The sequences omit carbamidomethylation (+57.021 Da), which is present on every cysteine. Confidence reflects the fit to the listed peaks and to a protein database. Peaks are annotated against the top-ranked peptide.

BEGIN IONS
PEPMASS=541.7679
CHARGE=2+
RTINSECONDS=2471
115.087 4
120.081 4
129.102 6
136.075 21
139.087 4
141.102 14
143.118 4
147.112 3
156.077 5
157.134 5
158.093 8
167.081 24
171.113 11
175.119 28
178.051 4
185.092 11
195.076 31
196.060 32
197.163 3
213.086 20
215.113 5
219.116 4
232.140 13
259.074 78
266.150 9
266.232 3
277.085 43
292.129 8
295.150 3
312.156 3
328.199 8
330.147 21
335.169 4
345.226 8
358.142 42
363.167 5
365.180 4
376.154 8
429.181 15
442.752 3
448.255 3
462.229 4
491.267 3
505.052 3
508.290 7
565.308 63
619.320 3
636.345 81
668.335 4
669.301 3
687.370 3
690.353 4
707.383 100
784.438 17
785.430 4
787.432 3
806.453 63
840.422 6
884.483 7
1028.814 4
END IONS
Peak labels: Y immonium at 136.075, int VA-CO at 143.118, y1-NH3 at 158.093, int VA at 171.113, y1 at 175.119, b2-CH4SO at 213.086, y2-NH3 at 215.113, y2 at 232.140, b2-H2O at 259.074, b2 at 277.085, int AGY at 292.129, b3-CH4SO at 312.156, y3-NH3 at 328.199, y3 at 345.226, b3-H2O at 358.142, int AAGY at 363.167, b3 at 376.154, b4-H2O at 429.181, y4 at 508.290, y5 at 565.308, y6-NH3 at 619.320, y6 at 636.345, y7-NH3 at 690.353, y7 at 707.383, y8 at 806.453
Peptide: EM[+15.9949]VAAGYLGR
Confidence in the match: very high
Other contenders: nothing close
Chemical formula: C46H75N13O15S
Calculated monoisotopic mass: 1081.5226 Da
Backbone bonds with an ion: 8 of 9

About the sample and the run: The sample is from Cupriavidus metallidurans CH34. The digestion used trypsin. The fragmentation method was HCD, and the measurements were made on Orbitrap Exploris 480.